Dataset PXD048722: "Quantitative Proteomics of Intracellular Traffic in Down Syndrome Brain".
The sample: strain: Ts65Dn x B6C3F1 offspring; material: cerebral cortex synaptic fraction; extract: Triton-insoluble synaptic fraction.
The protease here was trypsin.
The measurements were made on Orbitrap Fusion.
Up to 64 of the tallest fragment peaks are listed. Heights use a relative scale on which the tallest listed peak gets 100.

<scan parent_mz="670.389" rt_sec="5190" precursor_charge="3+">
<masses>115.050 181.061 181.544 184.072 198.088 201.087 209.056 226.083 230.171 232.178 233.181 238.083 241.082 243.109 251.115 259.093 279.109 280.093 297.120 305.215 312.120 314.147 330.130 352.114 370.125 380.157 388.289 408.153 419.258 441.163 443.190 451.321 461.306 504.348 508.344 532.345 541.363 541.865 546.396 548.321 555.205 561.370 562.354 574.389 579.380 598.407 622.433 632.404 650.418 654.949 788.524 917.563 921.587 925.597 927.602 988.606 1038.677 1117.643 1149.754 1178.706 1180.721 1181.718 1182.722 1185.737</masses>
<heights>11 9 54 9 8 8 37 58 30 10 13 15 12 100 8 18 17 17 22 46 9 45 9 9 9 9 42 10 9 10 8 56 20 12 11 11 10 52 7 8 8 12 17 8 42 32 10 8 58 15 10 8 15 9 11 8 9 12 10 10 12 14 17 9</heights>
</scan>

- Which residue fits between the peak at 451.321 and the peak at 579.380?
  Peak-to-peak difference 128.059; matches glutamine (Q), residue mass 128.059.

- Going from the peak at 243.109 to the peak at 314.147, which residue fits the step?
  Observed difference: 71.038. Matching residue: alanine (A). Residue mass: 71.037.

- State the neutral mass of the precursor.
  Applying (m/z − 1.00728) × 3 yields 2008.145 Da.

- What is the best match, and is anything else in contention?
  NQAEEELIK[+304.2071]AQK[+304.2071]
Reliability: 99%

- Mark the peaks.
  internal-AE (201.087) | b2-NH3 (226.083) | internal-EE-H2O (241.082) | b2 (243.109) | internal-EE (259.093) | b3-NH3 (297.120) | whole tag (305.215) | internal-AEE-H2O (312.120) | b3 (314.147) | internal-AEE (330.130) | b4 (443.190) | y1 (451.321) | internal-K[+304.2071]A (504.348) | y4++ (541.865) | internal-IK[+304.2071] (546.396) | b5-NH3 (555.205) | y2-H2O (561.370) | y2-NH3 (562.354) | y2 (579.380) | y5++ (598.407) | y3-H2O (632.404) | y3 (650.418) | y6++ (654.949) | internal-ELIK[+304.2071] (788.524)

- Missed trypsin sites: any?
  1 found, after K9.